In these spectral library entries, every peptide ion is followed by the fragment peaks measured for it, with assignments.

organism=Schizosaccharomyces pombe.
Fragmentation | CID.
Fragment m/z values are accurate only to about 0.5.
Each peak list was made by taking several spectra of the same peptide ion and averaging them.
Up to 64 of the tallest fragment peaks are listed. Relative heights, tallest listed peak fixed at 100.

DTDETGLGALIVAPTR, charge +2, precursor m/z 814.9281
(1185.6,100) (b12)|(444.3,95) (y4)|(1256.6,68) (b13)|(373.2,43) (y3)|(543.5,41) (y5)|(796.6,38)
(802.5,37)|(656.5,28) (y6)|(779.7,28)|(897.6,27) (y9)|(1086.4,27) (b11)|(1167.6,27) (b12-H2O)
(973.4,21) (b10)|(805.9,20) (p-H2O(2+))|(805.3,18)|(797.6,16)|(784.0,16)|(761.5,16)
(769.5,15) (y7)|(788.4,15)|(799.9,13)|(1238.7,13) (b13-H2O)|(732.4,11) (b7)|(955.4,11) (b10-H2O)
(778.5,11)|(1068.5,11) (b11-H2O)|(798.4,10)|(714.2,10)|(753.5,10)|(840.4,10) (y8)
(1067.7,9) (y11)|(790.3,9)|(708.5,9)|(762.6,8)|(780.8,8)|(782.6,8)
(793.3,8)|(1168.9,8)|(1186.4,8) (b12 isotope)|(1062.1,7)|(777.0,7)|(848.5,7)
(743.4,6)|(860.4,6) (b9)|(760.3,6)|(842.4,6) (b9-H2O)|(770.5,6) (y7 isotope)|(598.3,6)
(710.3,6)|(792.2,6)|(992.9,6)|(653.1,6)|(748.3,5)|(668.3,5)
(784.7,5)|(789.2,5)|(791.2,5)|(905.1,5)|(1132.8,5)|(727.4,5)
(774.1,5)|(950.6,5)|(618.2,5)|(741.0,5)
Certainty: 0.99

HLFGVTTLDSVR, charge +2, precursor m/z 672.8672
(1094.5,100) (y10)|(947.5,38) (y9)|(1095.5,36) (y10 isotope)|(664.1,31) (p-H2O(2+))|(251.2,26) (b2)|(791.4,25) (y7)
(380.2,25) (b3-H2O)|(663.3,14)|(554.3,12) (b5)|(948.5,11) (y9 isotope)|(655.4,11) (b6)|(361.3,9) (y3)
(984.5,8) (b9)|(1207.6,7) (y11)|(651.1,7)|(792.4,6) (y7 isotope)|(654.2,5)|(223.2,5) (a2)
(890.5,5) (y8)|(645.5,5)|(690.4,5) (y6)|(869.5,4) (b8)|(637.4,4) (b6-H2O)|(398.2,4) (b3)
(660.6,3)|(476.3,3) (y4)|(1208.7,3) (y11 isotope)|(381.3,3) (b3-H2O isotope)|(589.3,3) (y5)|(985.6,3) (b9 isotope)
(642.6,3)|(526.3,3) (a5)|(656.2,3)|(646.6,2)|(643.8,2)|(657.5,2)
(661.0,2)|(555.4,2) (b5 isotope)|(631.4,2)|(602.1,2)|(362.3,2) (y3 isotope)|(252.2,2)
(640.4,2)|(1076.6,2)|(641.6,2)|(588.3,2)|(620.6,2)|(756.4,2) (b7)
(652.2,2)|(762.2,2)|(662.2,2)|(628.4,2)|(852.4,2)|(627.1,1)
(891.5,1) (y8 isotope)|(719.2,1)|(590.5,1)|(691.5,1) (y6 isotope)|(935.1,1)|(870.6,1) (b8 isotope)
(1170.6,1) (b11)|(604.7,1)|(608.5,1)|(638.3,1) (b6-H2O isotope)
Certainty: 0.99

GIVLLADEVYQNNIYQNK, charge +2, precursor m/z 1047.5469
(1542.7,100) (b14)|(552.3,68) (y4)|(1184.5,54) (y9)|(1543.7,51) (b14 isotope)|(910.4,45) (b9)|(1833.7,42) (b16)
(893.4,42) (y7)|(1705.7,40) (b15)|(1030.2,37)|(1021.4,29) (y8)|(1834.9,22)|(1706.9,20)
(1201.6,20) (b11)|(1004.4,20) (y8-NH3)|(1029.4,20)|(1073.5,20) (b10)|(779.4,19) (y6)|(1525.7,19) (b14-NH3)
(1185.5,18) (y9 isotope)|(1167.5,16) (y9-NH3)|(1315.6,15) (b12)|(665.3,13) (y5)|(1688.6,12)|(811.4,11) (b8)
(911.4,11) (b9 isotope)|(1283.7,11) (y10)|(1429.7,11) (b13)|(553.4,9) (y4 isotope)|(892.5,9) (b9-H2O)|(894.4,9) (y7 isotope)
(1526.6,9) (b14-NH3 isotope)|(1524.9,9)|(389.3,9) (y3)|(1816.0,9) (b16-H2O)|(1022.6,9) (y8 isotope)|(1947.8,9) (b17)
(1003.6,9)|(1412.6,9) (y11)|(1527.6,8) (y12)|(994.9,8)|(876.5,8)|(535.3,7) (y4-NH3)
(1948.8,7) (b17 isotope)|(1074.5,7) (b10 isotope)|(1598.6,7) (y13)|(1689.6,7)|(372.3,6)|(1168.6,6) (y9-NH3 isotope)
(797.5,6)|(974.9,6)|(1316.8,6)|(1430.7,6) (b13 isotope)|(1284.5,6) (y10 isotope)|(1202.5,6) (b11 isotope)
(1528.5,5) (y12 isotope)|(1816.9,5)|(1266.7,5)|(1005.5,5) (y8-NH3 isotope)|(780.3,5) (y6 isotope)|(793.3,5) (b8-H2O)
(371.3,5)|(567.4,5) (b6)|(957.5,5)|(496.4,4) (b5)
Certainty: 0.99

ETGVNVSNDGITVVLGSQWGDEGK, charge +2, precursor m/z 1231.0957
(1175.5,100) (y11)|(1076.4,97) (y10)|(963.4,63) (y9)|(1375.5,58) (y13)|(1176.6,35) (y11 isotope)|(1376.6,31) (y13 isotope)
(1861.6,30) (y18)|(1545.5,23) (y15)|(1077.5,22) (y10 isotope)|(964.4,21) (y9 isotope)|(582.3,18) (b6-H2O)|(1274.6,18) (y12)
(1862.7,17) (y18 isotope)|(1068.3,16) (b11-H2O)|(906.5,16) (y8)|(1367.5,13) (b14-H2O)|(1086.5,12) (b11)|(691.4,12) (y6)
(1546.7,11) (y15 isotope)|(1286.5,11) (b13)|(1498.4,11) (b15)|(1270.7,10)|(1275.5,9) (y12 isotope)|(1069.5,9)
(1385.4,9) (b14)|(1480.5,8) (b15-H2O)|(1463.9,8)|(1774.9,8) (y17)|(1368.6,8)|(1386.6,8) (b14 isotope)
(1250.5,8)|(1157.5,8)|(1660.5,7)|(1269.3,7)|(1350.7,7)|(505.3,7) (y5)
(583.4,7) (b6-H2O isotope)|(1116.6,7)|(1251.5,7)|(819.2,6) (y7)|(1481.6,6)|(916.1,6)
(1268.6,6) (b13-H2O)|(1661.6,6)|(955.4,6) (b10-H2O)|(1939.7,6) (b19-NH3)|(907.5,6) (y8 isotope)|(802.4,6)
(1843.5,6)|(1153.3,6)|(1642.8,5)|(1499.5,5) (b15 isotope)|(956.3,5)|(1537.5,5)
(1961.0,5) (y19)|(1051.3,5)|(1961.8,5) (y19 isotope)|(945.1,5)|(1488.5,5) (y14)|(1187.5,5) (b12)
(668.7,5)|(1775.9,5) (y17 isotope)|(1169.2,5)|(1921.6,5)
Certainty: 0.99